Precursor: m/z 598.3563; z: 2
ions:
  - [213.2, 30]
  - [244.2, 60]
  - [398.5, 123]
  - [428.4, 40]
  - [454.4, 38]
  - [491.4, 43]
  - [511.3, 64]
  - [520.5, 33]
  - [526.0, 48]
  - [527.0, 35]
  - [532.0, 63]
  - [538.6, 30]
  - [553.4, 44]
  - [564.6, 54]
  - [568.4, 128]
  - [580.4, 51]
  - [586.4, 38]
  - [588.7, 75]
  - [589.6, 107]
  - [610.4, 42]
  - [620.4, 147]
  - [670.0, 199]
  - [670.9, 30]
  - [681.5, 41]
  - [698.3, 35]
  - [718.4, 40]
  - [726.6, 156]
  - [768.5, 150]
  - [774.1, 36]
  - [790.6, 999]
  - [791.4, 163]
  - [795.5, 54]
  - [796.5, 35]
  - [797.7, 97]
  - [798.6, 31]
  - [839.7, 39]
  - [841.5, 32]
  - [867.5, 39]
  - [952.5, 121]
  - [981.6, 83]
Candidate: TLNVSIGPGLPK
Certainty: high
Competing matches: n/a
PTMs: none
Molecular formula: C54H94N14O16
Calculated mass: 1194.6972 Da
Precursor error: +0.7 ppm
Intensity explained: 25%
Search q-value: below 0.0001
Order taken from the database: T1-L2, P8-L10, P11-K12
Annotation:
m/z 244.2: y(2)
m/z 511.3: y(5)
m/z 568.4: y(6)
m/z 681.5: y(7)
m/z 768.5: y(8)
m/z 867.5: y(9)
m/z 981.6: y(10)
m/z 491.4: y(10)++
m/z 428.4: b(4)
m/z 952.5: b(10)
m/z 610.4: b(6)-H2O
m/z 589.6: precursor-H2O++

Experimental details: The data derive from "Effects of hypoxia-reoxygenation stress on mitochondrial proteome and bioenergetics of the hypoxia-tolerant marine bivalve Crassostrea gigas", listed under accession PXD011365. The sample material stems from Magallana gigas. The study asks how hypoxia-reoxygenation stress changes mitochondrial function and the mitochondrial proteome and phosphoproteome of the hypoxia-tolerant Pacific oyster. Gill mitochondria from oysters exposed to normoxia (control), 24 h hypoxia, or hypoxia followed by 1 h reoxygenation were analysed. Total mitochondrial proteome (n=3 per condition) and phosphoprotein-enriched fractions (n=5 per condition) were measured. Recorded for this sample: material: gill mitochondria; extract: phosphoprotein-enriched mitochondrial proteins. Enzyme: trypsin. Fragment masses are of low resolution, good to about 0.5 m/z.